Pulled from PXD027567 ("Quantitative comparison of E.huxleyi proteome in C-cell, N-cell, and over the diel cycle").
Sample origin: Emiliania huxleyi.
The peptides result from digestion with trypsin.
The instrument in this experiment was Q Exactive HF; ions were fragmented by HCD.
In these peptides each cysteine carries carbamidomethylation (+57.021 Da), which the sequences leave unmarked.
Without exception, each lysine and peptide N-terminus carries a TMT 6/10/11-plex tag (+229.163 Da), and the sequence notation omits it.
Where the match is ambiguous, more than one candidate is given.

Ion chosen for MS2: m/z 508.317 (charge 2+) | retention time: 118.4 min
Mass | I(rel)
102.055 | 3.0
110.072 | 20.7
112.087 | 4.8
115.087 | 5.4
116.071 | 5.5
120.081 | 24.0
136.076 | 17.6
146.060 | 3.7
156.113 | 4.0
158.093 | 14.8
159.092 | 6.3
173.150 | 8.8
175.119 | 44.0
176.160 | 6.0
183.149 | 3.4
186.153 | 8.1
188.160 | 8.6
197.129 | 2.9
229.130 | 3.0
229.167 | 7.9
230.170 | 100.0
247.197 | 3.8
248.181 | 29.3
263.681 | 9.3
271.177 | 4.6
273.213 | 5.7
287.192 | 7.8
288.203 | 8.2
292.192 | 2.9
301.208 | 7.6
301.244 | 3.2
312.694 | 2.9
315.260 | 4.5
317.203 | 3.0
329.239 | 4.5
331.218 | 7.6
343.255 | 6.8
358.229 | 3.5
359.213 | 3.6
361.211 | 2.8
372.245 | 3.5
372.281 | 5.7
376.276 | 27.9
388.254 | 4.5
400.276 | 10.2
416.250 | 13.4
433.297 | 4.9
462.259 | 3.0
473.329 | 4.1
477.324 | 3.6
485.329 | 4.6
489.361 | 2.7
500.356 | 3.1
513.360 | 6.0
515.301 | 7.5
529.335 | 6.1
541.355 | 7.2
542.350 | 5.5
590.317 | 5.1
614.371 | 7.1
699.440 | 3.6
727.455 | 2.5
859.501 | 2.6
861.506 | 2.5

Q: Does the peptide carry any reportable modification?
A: Nope.

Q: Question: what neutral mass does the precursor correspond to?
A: Multiplying (m/z − 1.00728) by 2 gives a neutral mass of 1014.619 Da.

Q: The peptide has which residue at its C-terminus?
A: Arginine (R)

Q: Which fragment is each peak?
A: 112.087 -> Imm-R-17, 158.093 -> y1-17, 159.092 -> Imm-W, 175.119 -> y1, 229.130 -> y2-17, 230.170 -> tag ion, 388.254 -> a1, 416.250 -> b1, 529.335 -> b2, 699.440 -> b4

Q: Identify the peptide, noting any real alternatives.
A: WIIGAAR - fairly high